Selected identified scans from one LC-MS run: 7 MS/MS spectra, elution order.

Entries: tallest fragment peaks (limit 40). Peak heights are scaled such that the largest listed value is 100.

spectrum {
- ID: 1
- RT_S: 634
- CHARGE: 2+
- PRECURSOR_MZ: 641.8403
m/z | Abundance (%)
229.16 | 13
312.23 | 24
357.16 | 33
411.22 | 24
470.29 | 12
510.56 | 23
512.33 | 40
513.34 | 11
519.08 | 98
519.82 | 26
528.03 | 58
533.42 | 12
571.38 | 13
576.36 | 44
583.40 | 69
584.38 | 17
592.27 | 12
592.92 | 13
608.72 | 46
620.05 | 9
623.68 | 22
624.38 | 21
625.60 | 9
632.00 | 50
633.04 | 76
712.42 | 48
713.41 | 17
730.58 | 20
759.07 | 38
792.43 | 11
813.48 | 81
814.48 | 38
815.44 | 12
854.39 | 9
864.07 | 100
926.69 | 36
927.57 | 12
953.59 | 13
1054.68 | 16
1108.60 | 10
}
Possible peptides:
* VEQLTEATVHR (prob. 99%)
Theoretical neutral mass: 1281.6677 Da
Intensity explained: 55%
Bonds covered: 10 of 10
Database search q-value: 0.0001
Protein match: Uncharacterized protein (Tb10.26.1000, Q389N4)
Order taken from the database: none
Fragment assignments: 312.23 = y2 +HR | 411.22 = y3 +V | 512.33 = y4 +T | 583.40 = y5 +A | 712.42 = y6 +E | 813.48 = y7 +T | 926.69 = y8 +L | 1054.68 = y9 +Q | 528.03 = y9^2 | 592.27 = y10^2 +E | 229.16 = b2 +VE | 357.16 = b3 +Q | 470.29 = b4 +L | 571.38 = b5 +T | 1108.60 = b10 | 854.39 = b8-18 | 953.59 = b9-18 | 633.04 = precursor-18^2 | 513.34 = y4 13C | 584.38 = y5 13C | 713.41 = y6 13C | 814.48 = y7 13C | 927.57 = y8 13C

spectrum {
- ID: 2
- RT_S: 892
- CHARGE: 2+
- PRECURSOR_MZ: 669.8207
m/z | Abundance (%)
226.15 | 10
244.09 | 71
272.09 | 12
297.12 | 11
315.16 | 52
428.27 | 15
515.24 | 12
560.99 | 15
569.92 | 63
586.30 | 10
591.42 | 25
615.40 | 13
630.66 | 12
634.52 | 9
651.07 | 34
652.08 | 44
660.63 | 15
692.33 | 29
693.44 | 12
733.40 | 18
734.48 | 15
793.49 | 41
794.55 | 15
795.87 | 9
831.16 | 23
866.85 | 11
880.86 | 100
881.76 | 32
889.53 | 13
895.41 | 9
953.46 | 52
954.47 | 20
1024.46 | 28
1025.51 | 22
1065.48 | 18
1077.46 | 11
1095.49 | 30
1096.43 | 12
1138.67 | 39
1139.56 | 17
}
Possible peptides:
* AEGGAC[Carbamidomethyl]TTYLAPK (prob. 99%)
Theoretical neutral mass: 1337.6286 Da
Intensity explained: 58%
Bonds covered: 8 of 12
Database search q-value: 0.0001
Protein match: Uncharacterized protein (Tb04.1D20.370, Q57Y20)
Order taken from the database: G3-A5, L10-A11, P12-K13
Fragment assignments: 244.09 = y2 +PK | 428.27 = y4 +LA | 591.42 = y5 +Y | 692.33 = y6 +T | 793.49 = y7 +T | 953.46 = y8 +C[Carbamidomethyl] | 1138.67 = y11 +GGA | 569.92 = y11^2 | 634.52 = y12^2 +E | 1095.49 = b11 | 226.15 = y2-18 | 297.12 = b4-18 | 1077.46 = b11-18 | 315.16 = y3 or b4 | 1024.46 = b10 or y9 | 660.63 = precursor-18^2 | 693.44 = y6 13C | 794.55 = y7 13C | 954.47 = y8 13C | 1096.43 = b11 13C | 1139.56 = y11 13C

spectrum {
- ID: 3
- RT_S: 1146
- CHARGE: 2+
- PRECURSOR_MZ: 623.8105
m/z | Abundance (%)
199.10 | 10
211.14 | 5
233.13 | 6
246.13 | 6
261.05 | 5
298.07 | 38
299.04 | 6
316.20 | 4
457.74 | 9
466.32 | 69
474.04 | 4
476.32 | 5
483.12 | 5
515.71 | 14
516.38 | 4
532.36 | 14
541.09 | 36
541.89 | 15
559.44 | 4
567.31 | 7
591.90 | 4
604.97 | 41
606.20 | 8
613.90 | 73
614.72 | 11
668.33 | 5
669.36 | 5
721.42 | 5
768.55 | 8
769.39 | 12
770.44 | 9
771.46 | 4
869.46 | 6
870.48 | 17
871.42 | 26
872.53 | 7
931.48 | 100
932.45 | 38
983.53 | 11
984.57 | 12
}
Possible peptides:
* DTVPLTGSDDVK (prob. 90%)
Theoretical neutral mass: 1245.6089 Da
Intensity explained: 45%
Bonds covered: 5 of 11
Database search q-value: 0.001
Protein match: Uncharacterized protein (Tb10.70.5900, Q38C50)
Order taken from the database: D1-T2, P4-L5, T6-S8, V11-K12
Fragment assignments: 246.13 = y2 +VK | 476.32 = y4 +DD | 721.42 = y7 +TGS | 931.48 = y9 +PL | 466.32 = y9^2 | 515.71 = y10^2 +V | 316.20 = b3 +DTV | 199.10 = b2-18 | 298.07 = b3-18 | 983.53 = b10-18 | 932.45 = y9 13C

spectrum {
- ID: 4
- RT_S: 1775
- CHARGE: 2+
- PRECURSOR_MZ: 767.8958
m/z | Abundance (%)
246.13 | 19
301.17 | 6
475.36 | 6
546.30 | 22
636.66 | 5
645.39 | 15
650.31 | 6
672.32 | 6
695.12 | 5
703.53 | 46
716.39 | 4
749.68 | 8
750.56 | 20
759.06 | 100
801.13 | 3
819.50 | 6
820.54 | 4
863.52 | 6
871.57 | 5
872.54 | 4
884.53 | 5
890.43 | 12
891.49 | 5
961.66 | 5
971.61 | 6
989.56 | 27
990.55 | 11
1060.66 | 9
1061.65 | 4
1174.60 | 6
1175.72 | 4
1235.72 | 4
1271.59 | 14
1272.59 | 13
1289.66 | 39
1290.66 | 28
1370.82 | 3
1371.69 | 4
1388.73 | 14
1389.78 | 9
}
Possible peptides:
* EREGSLFAVANDVK (prob. 99%)
Theoretical neutral mass: 1533.7787 Da
Intensity explained: 82%
Bonds covered: 9 of 13
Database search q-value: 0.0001
Protein match: 30S ribosomal protein S8, putative (Tb10.389.0130, Q388R7)
Order taken from the database: R2-L6
Fragment assignments: 246.13 = y2 +VK | 475.36 = y4 +ND | 546.30 = y5 +A | 645.39 = y6 +V | 716.39 = y7 +A | 863.52 = y8 +F | 703.53 = y13^2 | 672.32 = b6 | 819.50 = b7 +F | 890.43 = b8 +A | 989.56 = b9 +V | 1060.66 = b10 +A | 1174.60 = b11 +N | 1289.66 = b12 +D | 1388.73 = b13 +V | 971.61 = b9-18 | 1271.59 = b12-18 | 1370.82 = b13-18 | 1371.69 = b13-17 | 759.06 = precursor-18^2 | 891.49 = b8 13C | 990.55 = b9 13C | 1061.65 = b10 13C | 1175.72 = b11 13C | 1290.66 = b12 13C | 1389.78 = b13 13C

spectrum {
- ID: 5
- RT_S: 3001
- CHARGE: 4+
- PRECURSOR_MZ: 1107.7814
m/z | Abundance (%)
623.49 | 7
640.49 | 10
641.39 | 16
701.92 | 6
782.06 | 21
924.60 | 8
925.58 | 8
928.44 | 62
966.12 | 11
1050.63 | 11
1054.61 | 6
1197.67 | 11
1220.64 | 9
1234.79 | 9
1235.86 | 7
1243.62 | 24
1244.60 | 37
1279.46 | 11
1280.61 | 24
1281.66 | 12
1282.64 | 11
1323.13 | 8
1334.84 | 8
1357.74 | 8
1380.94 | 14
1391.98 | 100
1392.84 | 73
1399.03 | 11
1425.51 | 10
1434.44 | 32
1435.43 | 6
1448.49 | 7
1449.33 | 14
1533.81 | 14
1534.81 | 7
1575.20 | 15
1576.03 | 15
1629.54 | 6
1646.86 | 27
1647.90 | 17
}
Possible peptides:
* SAMGTQYVHSQETILPQAPQYHLDVAPNAPEEGEVAAHWR (prob. 90%)
Theoretical neutral mass: 4427.1029 Da
Intensity explained: 58%
Bonds covered: 10 of 39
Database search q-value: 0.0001
Protein match: RNA-editing complex protein MP42 (Tb08.12O16.180, D6XMN0)
Order taken from the database: S1-V8, H9-I14, P16-Q17, P19-L23, D24-A26, P27-A29, P30-E31, E32-V35, A36-R40
Fragment assignments: 640.49 = y5 | 1054.61 = y9 | 1280.61 = y11 +PE | 782.06 = y14^2 +PNA | 924.60 = y17^2 +DVA | 1243.62 = y22^2 | 1279.46 = y23^2 +A | 1391.98 = y25^2 +PQ | 928.44 = y25^3 | 1448.49 = y26^2 +L | 966.12 = y26^3 | 1197.67 = y32^3 | 1533.81 = b14 | 1646.86 = b15 +L | 1575.20 = b29^2 | 1050.63 = b29^3 | 623.49 = y5-17 | 1234.79 = b22^2 or y22-18^2 | 1281.66 = y11 13C | 1534.81 = b14 13C | 1647.90 = b15 13C

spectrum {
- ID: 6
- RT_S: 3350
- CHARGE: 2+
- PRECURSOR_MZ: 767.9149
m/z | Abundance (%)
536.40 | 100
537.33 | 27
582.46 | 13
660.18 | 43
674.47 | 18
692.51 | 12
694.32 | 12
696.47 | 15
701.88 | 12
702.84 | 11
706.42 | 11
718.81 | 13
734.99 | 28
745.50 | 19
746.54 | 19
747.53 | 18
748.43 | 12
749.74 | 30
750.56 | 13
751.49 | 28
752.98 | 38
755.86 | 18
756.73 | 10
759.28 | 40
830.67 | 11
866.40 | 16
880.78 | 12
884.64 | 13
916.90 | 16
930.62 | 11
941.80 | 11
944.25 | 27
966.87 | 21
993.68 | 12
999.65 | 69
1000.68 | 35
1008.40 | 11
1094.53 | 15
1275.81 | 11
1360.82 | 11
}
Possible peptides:
* SEIGRLDLDTLFR (prob. 90%)
Theoretical neutral mass: 1533.8151 Da
Intensity explained: 39%
Bonds covered: 4 of 12
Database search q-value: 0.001
Protein match: Stomatin-like protein, putative (Tb05.29K2.700, Q57VW1)
Order taken from the database: S1-E2, I3-L8, T10-F12
Fragment assignments: 536.40 = y4 | 660.18 = y11^2 | 884.64 = b8 | 999.65 = b9 +D | 1360.82 = b12 +TLF | 759.28 = precursor-18^2 | 537.33 = y4 13C | 1000.68 = b9 13C

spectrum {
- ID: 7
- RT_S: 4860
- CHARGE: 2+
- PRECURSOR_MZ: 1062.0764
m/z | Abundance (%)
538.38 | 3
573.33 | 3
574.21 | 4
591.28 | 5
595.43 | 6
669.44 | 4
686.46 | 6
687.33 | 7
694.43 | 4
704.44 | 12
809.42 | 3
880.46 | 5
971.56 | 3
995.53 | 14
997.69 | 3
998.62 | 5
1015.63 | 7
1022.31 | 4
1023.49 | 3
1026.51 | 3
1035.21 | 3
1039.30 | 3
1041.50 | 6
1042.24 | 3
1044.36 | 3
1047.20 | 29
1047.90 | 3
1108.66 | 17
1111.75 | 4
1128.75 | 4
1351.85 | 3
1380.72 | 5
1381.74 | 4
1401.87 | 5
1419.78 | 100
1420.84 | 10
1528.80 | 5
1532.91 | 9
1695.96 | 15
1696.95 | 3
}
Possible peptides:
* NSLIYLPTLLDADVGTYVR (prob. 99%)
Theoretical neutral mass: 2122.1310 Da
Intensity explained: 76%
Bonds covered: 10 of 18
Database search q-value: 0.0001
Protein match: Large ribosomal subunit protein uL3m (Tb03.5L5.850, Q580R4)
Order taken from the database: N1-I4, P7-L9, T16-R19
Fragment assignments: 538.38 = y4 | 595.43 = y5 +G | 694.43 = y6 +V | 809.42 = y7 +D | 880.46 = y8 +A | 995.53 = y9 +D | 1108.66 = y10 +L | 1419.78 = y13 +PTL | 1532.91 = y14 +L | 1695.96 = y15 +Y | 591.28 = b5 | 704.44 = b6 +L | 1015.63 = b9 +PTL | 1128.75 = b10 +L | 1528.80 = b14 | 573.33 = b5-18 | 574.21 = b5-17 | 686.46 = b6-18 | 687.33 = b6-17 | 997.69 = b9-18 | 998.62 = b9-17 | 1111.75 = b10-17 | 1420.84 = y13 13C | 1696.95 = y15 13C

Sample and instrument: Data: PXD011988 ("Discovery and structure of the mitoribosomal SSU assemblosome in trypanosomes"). Sample: Trypanosoma brucei brucei TREU927. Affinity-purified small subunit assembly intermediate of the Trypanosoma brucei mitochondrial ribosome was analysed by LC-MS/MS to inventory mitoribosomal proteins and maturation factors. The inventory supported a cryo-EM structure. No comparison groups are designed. Experimental condition: strain: TREU927; material: affinity-purified mitoribosomal small subunit assembly intermediate. Peptides were produced with trypsin as the protease. The instrument used was LTQ Orbitrap Elite. MS2 resolution: low (0.5 m/z tolerance).